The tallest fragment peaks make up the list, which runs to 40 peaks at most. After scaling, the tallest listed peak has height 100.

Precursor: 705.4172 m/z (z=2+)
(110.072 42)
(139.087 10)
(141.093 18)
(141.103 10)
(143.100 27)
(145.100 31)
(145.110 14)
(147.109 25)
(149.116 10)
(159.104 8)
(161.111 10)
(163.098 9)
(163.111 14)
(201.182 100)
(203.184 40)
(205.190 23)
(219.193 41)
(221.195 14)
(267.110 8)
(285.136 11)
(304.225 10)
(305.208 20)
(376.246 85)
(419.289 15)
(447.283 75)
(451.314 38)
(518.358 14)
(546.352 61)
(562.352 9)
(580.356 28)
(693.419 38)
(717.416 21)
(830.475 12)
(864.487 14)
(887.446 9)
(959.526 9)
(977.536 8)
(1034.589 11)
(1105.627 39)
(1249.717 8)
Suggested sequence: [iTRAQ8plex]-AAVFHEK[iTRAQ8plex]
Estimated probability: 99%
Not ruled out: nothing close
Modified residues: an iTRAQ 8-plex tag on the N-terminus and an iTRAQ 8-plex tag on K7
Formula: C51[13C]14H104N16[15N]2O16
Calculated mass: 1408.8288 Da
Precursor error: -6.4 ppm
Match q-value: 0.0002
Protein's organism: Homo sapiens
Observed mass: 1408.820 Da
Residues whose order the peaks leave open: none
Fragment assignments:
ion	m/z
H immonium	110.072
tag ion	305.208
b1	376.246
a2	419.289
b2	447.283
y1	451.314
a3	518.358
b3	546.352
y2-H2O	562.352
y2	580.356
b4	693.419
y3	717.416
b5	830.475
y4	864.487
b6	959.526
y6	1034.589

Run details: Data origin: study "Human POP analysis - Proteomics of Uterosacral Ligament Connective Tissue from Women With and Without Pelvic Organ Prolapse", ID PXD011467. This one is from Homo sapiens. Conditions of this sample: material: uterosacral ligament connective tissue. The protease here was trypsin. The spectra were recorded on Q Exactive.